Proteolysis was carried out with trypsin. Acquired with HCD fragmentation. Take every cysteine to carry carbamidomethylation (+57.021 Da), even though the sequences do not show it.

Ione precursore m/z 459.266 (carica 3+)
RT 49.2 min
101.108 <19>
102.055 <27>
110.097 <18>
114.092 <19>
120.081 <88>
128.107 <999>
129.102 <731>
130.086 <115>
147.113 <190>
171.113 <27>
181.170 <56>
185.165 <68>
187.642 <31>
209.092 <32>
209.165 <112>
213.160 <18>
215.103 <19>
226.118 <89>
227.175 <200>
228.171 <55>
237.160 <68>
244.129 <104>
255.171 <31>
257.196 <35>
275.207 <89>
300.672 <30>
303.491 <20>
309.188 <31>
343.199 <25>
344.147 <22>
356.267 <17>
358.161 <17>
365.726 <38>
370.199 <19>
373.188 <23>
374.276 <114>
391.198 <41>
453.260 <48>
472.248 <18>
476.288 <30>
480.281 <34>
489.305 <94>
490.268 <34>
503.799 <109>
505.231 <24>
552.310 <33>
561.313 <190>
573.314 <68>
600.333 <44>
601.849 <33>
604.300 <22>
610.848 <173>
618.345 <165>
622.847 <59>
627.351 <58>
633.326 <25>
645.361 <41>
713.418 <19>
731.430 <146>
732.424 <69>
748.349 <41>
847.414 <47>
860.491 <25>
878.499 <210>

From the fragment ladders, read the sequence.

Neutral precursor mass: 1374.776 Da, from m/z 459.266 at charge 3+.

The y series is read from the C-terminus and starts from water plus a proton (19.018):
y1 147.113: +128.095 = K
y2 275.207: +128.094 = K
y3 374.276: +99.069 = V
y4 489.305: +115.029 = D
y5 618.345: +129.040 = E
y6 731.430: +113.085 = L/I
y7 878.499: +147.069 = F
Delta mass, final y ion to intact peptide (MH+): 497.28 = an unresolved gap

We read the b series from the N-terminus, starting from a proton (1.007):
b(n) 255.171: +254.164 = an unresolved gap
b(n) 370.199: +115.028 = D
b(n) 645.361: +275.162 = a gap that could be F + K

Joining the ladders at b 370.199 and y 878.499: 128.09 = K

What the steps support is {254.164}DKFLEDVKK; they leave the rest open. Each L may be isoleucine.

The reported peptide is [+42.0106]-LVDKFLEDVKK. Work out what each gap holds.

The gap of 254.164 is [+42.0106]-LV, calculated 254.163.
The peptide's calculated mass is 1374.776 Da.

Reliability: good
Fragment annotation: 101.11 (K immonium), 102.06 (E immonium), 120.08 (F immonium), 128.11 (a1), 129.10 (y1-H2O), 130.09 (y1-NH3), 147.11 (y1), 187.64 (y3++), 215.10 (VD internal), 227.18 (a2), 228.17 (VK internal), 237.16 (b2-H2O), 244.13 (DK internal), 255.17 (b2), 257.20 (y2-H2O), 275.21 (y2), 300.67 (y5-H2O++), 343.20 (VDK internal), 344.15 (EDV internal), 356.27 (y3-H2O), 358.16 (LED internal), 370.20 (b3), 374.28 (y3), 391.20 (DKF internal), 453.26 (precursor-H2O+++), 480.28 (b4-H2O), 489.31 (y4), 490.27 (VDKF internal), 503.80 (y8++), 505.23 (FLED internal), 552.31 (y9-H2O++), 561.31 (y9++), 600.33 (y5-H2O), 601.85 (y10-H2O++), 610.85 (y10++), 618.35 (y5), 627.35 (b5-H2O), 645.36 (b5), 713.42 (y6-H2O), 731.43 (y6), 860.49 (y7-H2O), 878.50 (y7)